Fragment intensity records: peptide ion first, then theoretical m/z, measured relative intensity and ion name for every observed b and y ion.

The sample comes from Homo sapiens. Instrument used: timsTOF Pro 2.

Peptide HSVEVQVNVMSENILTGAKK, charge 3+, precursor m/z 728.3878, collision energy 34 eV
225.098 ... 34 "b2+"
275.208 ... 35 "y2+"
340.672 ... 67 "b6++"
346.245 ... 21 "y3+"
390.206 ... 100 "b7++"
453.209 ... 20 "b4+"
496.762 ... 55 "b9++"
504.314 ... 51 "y5+"
530.803 ... 24 "y10++"
552.278 ... 47 "b5+"
596.324 ... 54 "y11++"
617.398 ... 37 "y6+"
680.336 ... 94 "b6+"
702.879 ... 27 "y13++"
727.341 ... 39 "b13++"
730.482 ... 31 "y7+"
779.405 ... 43 "b7+"
783.883 ... 78 "b14++"
844.525 ... 56 "y8+"
893.448 ... 36 "b8+"
930.498 ... 24 "y17++"
954.978 ... 52 "b18++"
973.568 ... 55 "y9+"
980.033 ... 65 "y18++"
992.516 ... 27 "b9+"
1023.549 ... 65 "y19++"
1060.600 ... 49 "y10+"
1191.640 ... 38 "y11+"
1290.709 ... 29 "y12+"
1453.674 ... 19 "b13+"

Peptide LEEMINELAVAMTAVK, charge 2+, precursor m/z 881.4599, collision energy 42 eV
243.134 ... 43 "b2+"
246.181 ... 35 "y2+"
317.218 ... 38 "y3+"
372.177 ... 100 "b3+"
418.266 ... 36 "y4+"
503.217 ... 55 "b4+"
549.307 ... 32 "y5+"
616.301 ... 40 "b5+"
620.344 ... 50 "y6+"
719.412 ... 51 "y7+"
730.344 ... 37 "b6+"
790.449 ... 80 "y8+"
859.387 ... 35 "b7+"
903.533 ... 30 "y9+"
972.471 ... 28 "b8+"
1032.576 ... 50 "y10+"
1043.508 ... 40 "b9+"
1142.576 ... 11 "b10+"
1146.619 ... 26 "y11+"
1259.703 ... 14 "y12+"
1390.743 ... 18 "y13+"

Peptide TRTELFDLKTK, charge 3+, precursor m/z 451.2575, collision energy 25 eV
248.160 ... 35 "y2+"
258.156 ... 31 "b2+"
302.687 ... 75 "y5++"
359.204 ... 35 "b3+"
376.221 ... 68 "y6++"
376.255 ... 43 "y3+"
488.246 ... 97 "b4+"
489.340 ... 50 "y4+"
601.330 ... 63 "b5+"
604.366 ... 100 "y5+"
748.399 ... 29 "b6+"
751.435 ... 57 "y6+"
863.426 ... 84 "b7+"
864.519 ... 21 "y7+"

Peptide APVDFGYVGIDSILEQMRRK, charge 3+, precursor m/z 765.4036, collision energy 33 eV
268.166 ... 82 "b3+"
383.193 ... 63 "b4+"
530.261 ... 72 "b5+"
580.832 ... 78 "y9++"
723.398 ... 65 "y12++"
750.346 ... 44 "b7+"
772.932 ... 100 "y13++"
849.414 ... 97 "b8+"
854.464 ... 65 "y14++"
882.975 ... 82 "y15++"
956.509 ... 92 "y16++"
996.498 ... 85 "b18++"
1014.023 ... 65 "y17++"
1019.520 ... 53 "b10+"
1063.557 ... 69 "y18++"

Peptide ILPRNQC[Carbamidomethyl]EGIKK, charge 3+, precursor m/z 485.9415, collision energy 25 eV
367.697 ... 36 "y6++"
445.313 ... 15 "y4+"
615.325 ... 100 "y10++"
671.867 ... 31 "y11++"
734.387 ... 16 "y6+"
862.445 ... 16 "y7+"
976.488 ... 18 "y8+"
1011.504 ... 24 "b8+"

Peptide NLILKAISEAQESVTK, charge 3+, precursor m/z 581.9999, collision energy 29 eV
346.185 ... 16 "y6++"
489.741 ... 58 "y9++"
546.283 ... 65 "y10++"
563.304 ... 36 "y5+"
581.801 ... 49 "y11++"
591.348 ... 46 "b11++"
691.362 ... 17 "y6+"
702.391 ... 43 "y13++"
748.920 ... 48 "b14++"
762.399 ... 78 "y7+"
815.475 ... 19 "y15++"
891.442 ... 27 "y8+"
978.474 ... 100 "y9+"
1091.558 ... 17 "y10+"

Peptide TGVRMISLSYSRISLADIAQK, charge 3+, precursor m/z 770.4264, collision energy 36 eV
258.145 ... 65 "b3+"
346.208 ... 100 "y3+"
459.293 ... 38 "y4+"
473.263 ... 70 "b9++"
574.320 ... 36 "y5+"
601.349 ... 16 "y11++"
745.403 ... 68 "b7+"
776.419 ... 58 "b14++"
832.961 ... 66 "b15++"
868.480 ... 54 "b16++"
925.993 ... 81 "b17++"
945.519 ... 66 "b9+"
982.535 ... 83 "b18++"
1018.054 ... 27 "b19++"
1082.083 ... 49 "b20++"

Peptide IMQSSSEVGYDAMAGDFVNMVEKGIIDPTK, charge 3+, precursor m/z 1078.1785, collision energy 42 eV
345.213 ... 67 "y3+"
373.190 ... 49 "b3+"
460.222 ... 55 "b4+"
547.254 ... 64 "b5+"
634.286 ... 40 "b6+"
672.863 ... 89 "y12++"
763.329 ... 76 "b7+"
795.932 ... 48 "y14++"
862.398 ... 95 "b8+"
982.995 ... 83 "y18++"
1076.027 ... 64 "y20++"
1082.482 ... 40 "b10+"
1157.558 ... 43 "y21++"
1186.069 ... 100 "y22++"
1197.509 ... 43 "b11+"
1230.676 ... 47 "y11+"
1235.603 ... 40 "y23++"
1268.546 ... 32 "b12+"
1300.125 ... 40 "y24++"
1343.641 ... 34 "y25++"
1387.157 ... 59 "y26++"
1399.587 ... 57 "b13+"
1430.673 ... 47 "y27++"
1494.702 ... 55 "y28++"

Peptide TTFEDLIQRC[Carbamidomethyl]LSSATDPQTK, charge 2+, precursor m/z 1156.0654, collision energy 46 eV
473.272 ... 95 "y4+"
760.384 ... 100 "y7+"
934.448 ... 65 "y9+"
1551.747 ... 9 "b13+"
1622.784 ... 41 "b14+"

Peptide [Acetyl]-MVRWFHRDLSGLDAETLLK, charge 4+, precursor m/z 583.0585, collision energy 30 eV
260.197 ... 19 "y2+"
373.281 ... 20 "y3+"
395.221 ... 5 "y7++"
450.221 ... 27 "b6++"
474.329 ... 26 "y4+"
585.785 ... 27 "b8++"
603.371 ... 42 "y5+"
615.307 ... 11 "b4+"
642.327 ... 18 "b9++"
674.408 ... 32 "y6+"
685.843 ... 28 "b10++"
714.354 ... 100 "b11++"
762.376 ... 27 "b5+"
770.896 ... 25 "b12++"
789.435 ... 34 "y7+"
828.409 ... 65 "b13++"
863.928 ... 27 "b14++"
902.519 ... 19 "y8+"
928.449 ... 12 "b15++"
959.541 ... 21 "y9+"
978.973 ... 19 "b16++"
1035.515 ... 24 "b17++"

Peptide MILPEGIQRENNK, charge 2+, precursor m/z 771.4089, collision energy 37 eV
245.132 ... 73 "b2+"
358.216 ... 100 "b3+"
641.333 ... 75 "b6+"
882.475 ... 5 "b8+"
958.506 ... 11 "y8+"
1184.602 ... 40 "y10+"
1395.705 ... 45 "b12+"